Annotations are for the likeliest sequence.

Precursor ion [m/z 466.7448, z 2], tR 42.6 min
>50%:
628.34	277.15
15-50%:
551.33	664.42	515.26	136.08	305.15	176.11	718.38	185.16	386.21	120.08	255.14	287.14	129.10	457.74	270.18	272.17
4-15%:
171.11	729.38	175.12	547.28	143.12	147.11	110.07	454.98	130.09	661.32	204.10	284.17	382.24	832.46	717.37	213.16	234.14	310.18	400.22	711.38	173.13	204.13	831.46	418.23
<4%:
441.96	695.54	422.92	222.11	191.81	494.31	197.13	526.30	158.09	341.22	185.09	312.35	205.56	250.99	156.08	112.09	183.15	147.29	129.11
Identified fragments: [(129.10, "y1-18"), (130.09, "y1-17"), (147.11, "y1"), (204.13, "y2"), (457.74, "p-18^2+")]
Top hit: [Carbamyl]-C[Carbamidomethyl]TLPLTGK (low, 50%); alternatively other (low, 50%)

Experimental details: Sample origin: Homo sapiens. Protein cleavage by trypsin. Fragmentation: HCD.